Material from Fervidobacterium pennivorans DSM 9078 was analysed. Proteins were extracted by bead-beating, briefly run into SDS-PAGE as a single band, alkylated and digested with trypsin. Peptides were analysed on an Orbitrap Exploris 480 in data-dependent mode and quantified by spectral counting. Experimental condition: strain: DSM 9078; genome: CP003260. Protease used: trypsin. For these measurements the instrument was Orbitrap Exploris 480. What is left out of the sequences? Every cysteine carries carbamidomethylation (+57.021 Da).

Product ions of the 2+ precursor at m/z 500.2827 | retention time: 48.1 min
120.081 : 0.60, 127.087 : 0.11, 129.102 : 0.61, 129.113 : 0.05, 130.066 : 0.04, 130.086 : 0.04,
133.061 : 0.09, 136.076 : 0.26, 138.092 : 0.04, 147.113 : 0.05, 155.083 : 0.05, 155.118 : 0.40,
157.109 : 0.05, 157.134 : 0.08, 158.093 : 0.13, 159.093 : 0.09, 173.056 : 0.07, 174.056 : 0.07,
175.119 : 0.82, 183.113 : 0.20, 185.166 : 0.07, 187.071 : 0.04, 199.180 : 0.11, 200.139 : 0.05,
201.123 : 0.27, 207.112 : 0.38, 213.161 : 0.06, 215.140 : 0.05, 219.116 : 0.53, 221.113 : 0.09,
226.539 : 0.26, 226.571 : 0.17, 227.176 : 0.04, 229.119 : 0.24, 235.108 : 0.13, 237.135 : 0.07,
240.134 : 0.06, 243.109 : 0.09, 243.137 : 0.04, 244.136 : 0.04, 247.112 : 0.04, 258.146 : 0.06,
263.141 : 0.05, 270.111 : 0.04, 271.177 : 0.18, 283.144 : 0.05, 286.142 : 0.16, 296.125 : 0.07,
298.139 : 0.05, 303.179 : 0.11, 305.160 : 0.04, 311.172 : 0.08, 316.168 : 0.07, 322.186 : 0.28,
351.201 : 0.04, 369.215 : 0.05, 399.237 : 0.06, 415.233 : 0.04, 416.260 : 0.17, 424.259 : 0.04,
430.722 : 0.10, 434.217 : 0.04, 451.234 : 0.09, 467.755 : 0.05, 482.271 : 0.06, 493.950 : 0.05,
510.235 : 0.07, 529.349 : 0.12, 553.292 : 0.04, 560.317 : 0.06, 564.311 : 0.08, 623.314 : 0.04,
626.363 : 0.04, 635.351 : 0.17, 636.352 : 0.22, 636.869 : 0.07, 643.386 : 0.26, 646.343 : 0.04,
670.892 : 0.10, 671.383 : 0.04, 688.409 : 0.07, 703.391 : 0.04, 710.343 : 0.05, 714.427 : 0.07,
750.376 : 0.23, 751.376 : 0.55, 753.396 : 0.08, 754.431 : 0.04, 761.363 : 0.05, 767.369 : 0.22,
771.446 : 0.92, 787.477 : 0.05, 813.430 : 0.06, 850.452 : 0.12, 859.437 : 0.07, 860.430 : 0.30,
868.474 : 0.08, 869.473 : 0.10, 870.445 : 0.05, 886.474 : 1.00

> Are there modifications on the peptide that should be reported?
No reportable modification.

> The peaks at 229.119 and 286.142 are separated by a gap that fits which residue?
For a gap of 57.023, the match is glycine (G), with residue mass 57.021.

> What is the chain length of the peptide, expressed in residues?
9 residues in total.

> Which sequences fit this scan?
IDGANLLQR (0.99)

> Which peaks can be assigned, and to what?
imm. R at 129.113, y1-H2O at 157.109, y1-NH3 at 158.093, y1 at 175.119, a2 at 201.123, b2 at 229.119, int GAN at 243.109, a3 at 258.146, b3 at 286.142, y2 at 303.179, y3-NH3 at 399.237, y3 at 416.260, y4 at 529.349, y5-NH3 at 626.363, y5 at 643.386, y6 at 714.427, y7-NH3 at 754.431, y7 at 771.446, y8-H2O at 868.474, y8 at 886.474
Probably mixed in: M(ox)VDAIEFR, 2+, precursor 498.74. Ions: b2 at 247.112, y2 at 322.186, y3 at 451.234, y4 at 564.311, y5 at 635.351, y6 at 750.376